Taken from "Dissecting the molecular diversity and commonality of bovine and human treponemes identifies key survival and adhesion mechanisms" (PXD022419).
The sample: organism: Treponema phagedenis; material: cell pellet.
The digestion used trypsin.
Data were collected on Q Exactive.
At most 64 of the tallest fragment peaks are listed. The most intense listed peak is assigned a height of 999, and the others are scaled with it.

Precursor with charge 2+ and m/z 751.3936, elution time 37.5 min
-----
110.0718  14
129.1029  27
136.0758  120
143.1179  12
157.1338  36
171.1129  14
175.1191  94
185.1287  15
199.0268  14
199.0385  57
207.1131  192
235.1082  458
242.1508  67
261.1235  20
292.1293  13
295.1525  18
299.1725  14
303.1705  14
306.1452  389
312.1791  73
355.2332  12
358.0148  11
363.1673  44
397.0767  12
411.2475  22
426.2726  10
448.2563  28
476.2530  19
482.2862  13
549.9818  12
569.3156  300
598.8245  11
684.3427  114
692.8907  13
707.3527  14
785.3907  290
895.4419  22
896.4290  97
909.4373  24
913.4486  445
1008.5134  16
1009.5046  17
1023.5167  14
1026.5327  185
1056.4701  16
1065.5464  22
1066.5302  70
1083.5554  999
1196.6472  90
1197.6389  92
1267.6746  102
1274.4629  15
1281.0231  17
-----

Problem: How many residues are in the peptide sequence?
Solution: 14 residues in total.

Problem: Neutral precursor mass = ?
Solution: 1500.773 Da, from (m/z − 1.00728) × 2.

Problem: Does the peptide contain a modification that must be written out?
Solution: Nope.

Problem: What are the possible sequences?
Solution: AYAIGLQTDSAVHR
Match confidence: confident

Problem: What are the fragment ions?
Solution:
  110.0718 H immonium
  136.0758 Y immonium
  143.1179 internal-IG-CO
  157.1338 internal-AI-CO
  171.1129 internal-IG
  175.1191 y(1)
  185.1287 internal-AI
  207.1131 a(2)
  235.1082 b(2)
  242.1508 internal-LQ
  295.1525 y(2)-NH3
  299.1725 internal-GLQ
  306.1452 b(3)
  312.1791 y(2)
  355.2332 internal-AIGL
  411.2475 y(3)
  448.2563 a(5)
  476.2530 b(5)
  482.2862 y(4)
  569.3156 y(5)
  598.8245 y(11)++
  684.3427 y(6)
  785.3907 y(7)
  895.4419 y(8)-H2O
  896.4290 y(8)-NH3
  913.4486 y(8)
  1009.5046 y(9)-NH3
  1026.5327 y(9)
  1065.5464 y(10)-H2O
  1066.5302 y(10)-NH3
  1083.5554 y(10)
  1196.6472 y(11)
  1267.6746 y(12)

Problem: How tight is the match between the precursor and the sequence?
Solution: Expected m/z 751.3915; deviation +2.8 ppm.

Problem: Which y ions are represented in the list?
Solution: y1, y2, y3, y4, y5, y6, y7, y8, y9, y10, y11 and y12.

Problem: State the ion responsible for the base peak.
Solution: For m/z 1083.5554, the assignment is y(10): the last 10 residues (GLQTDSAVHR), charge 1+.